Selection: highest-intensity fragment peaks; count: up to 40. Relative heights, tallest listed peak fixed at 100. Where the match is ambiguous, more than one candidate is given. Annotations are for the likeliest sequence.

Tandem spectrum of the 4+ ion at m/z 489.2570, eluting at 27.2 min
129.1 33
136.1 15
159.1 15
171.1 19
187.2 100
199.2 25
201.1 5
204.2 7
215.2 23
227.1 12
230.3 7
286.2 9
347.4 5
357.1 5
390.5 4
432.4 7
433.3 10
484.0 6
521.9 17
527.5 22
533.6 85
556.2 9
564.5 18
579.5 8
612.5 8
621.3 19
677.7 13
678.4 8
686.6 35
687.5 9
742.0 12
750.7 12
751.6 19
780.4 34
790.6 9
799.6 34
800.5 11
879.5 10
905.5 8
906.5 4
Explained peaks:
905.5	y7
521.9	y8(2+)
579.5	y9(2+)
686.6	y11(2+)
750.7	y12(2+)
799.6	y13(2+)
533.6	y13(3+)
215.2	b2
286.2	b3
357.1	b4
129.1	y1-18
742.0	y12-18(2+)
390.5	b8-18(2+)
187.2	a2
159.1	imm(W)
906.5	y7 13C
Putative peptide: TLAAPETLDHWNTQTKK (confidence 99%)
Elemental formula: C86H136N24O28
Theoretical neutral mass: 1952.9956 Da
Precursor error: +1.7 ppm
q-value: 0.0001
Source protein: NEDD4-binding protein 2-like 2 (N4bp2, F8VQG7)
Protein's organism: Mus musculus
Observed mass: 1952.999 Da
Order taken from the database: T1-L2, T7-L8, W11-K17

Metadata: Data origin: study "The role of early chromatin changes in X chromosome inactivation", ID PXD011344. Species sampled: Mus musculus. Experimental condition: strain: TX1072 female embryonic stem cell line or derived clone; material: embryonic stem cell nuclear extract; extract: anti-FLAG immunoprecipitation, on-bead digest. Digestion of the proteins employed trypsin. Spectra were recorded on Orbitrap Fusion using HCD fragmentation. Fragment masses are of low resolution, good to about 0.5 m/z.